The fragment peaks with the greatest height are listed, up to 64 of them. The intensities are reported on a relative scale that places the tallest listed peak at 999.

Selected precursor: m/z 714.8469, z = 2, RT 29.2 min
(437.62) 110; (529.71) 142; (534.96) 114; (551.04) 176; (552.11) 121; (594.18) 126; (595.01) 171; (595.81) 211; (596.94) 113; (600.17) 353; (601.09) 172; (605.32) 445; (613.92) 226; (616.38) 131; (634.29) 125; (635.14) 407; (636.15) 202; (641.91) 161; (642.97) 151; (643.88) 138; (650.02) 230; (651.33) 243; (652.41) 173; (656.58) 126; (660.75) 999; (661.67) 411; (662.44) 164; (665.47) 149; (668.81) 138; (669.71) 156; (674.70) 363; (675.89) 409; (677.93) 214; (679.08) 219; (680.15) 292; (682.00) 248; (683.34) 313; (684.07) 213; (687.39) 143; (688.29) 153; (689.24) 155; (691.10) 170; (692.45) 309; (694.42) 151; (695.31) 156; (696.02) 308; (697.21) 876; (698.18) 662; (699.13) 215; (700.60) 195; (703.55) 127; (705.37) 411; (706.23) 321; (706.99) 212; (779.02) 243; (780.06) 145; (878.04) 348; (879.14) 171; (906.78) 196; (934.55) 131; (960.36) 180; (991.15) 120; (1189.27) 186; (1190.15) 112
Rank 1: (-17.03)-QKPTIVEDESDGK
Reliability: 0.90
Modified residues: cyclisation to pyroglutamate on the N-terminus
Error: +0.9 ppm
Bonds covered: 4 of 12
Neutral mass: 1427.679 Da
Order not fixed by the main ion series: Q1-K2, P3-T4, V6-D8, E9-K13
Matched peaks: precursor-H2O^2 (705.37); y8 (878.04); y7 or b7 (779.02); y6 or b6 (650.02); y11 (1189.27); b5 (551.04); y11^2 (595.01); y8 isotope (879.14); y9 (991.15); y5 (534.96); y11 isotope (1190.15)

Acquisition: The proteins were cleaved with trypsin. Fragmentation method: CID. Fragment masses are of low resolution, good to about 0.5 m/z.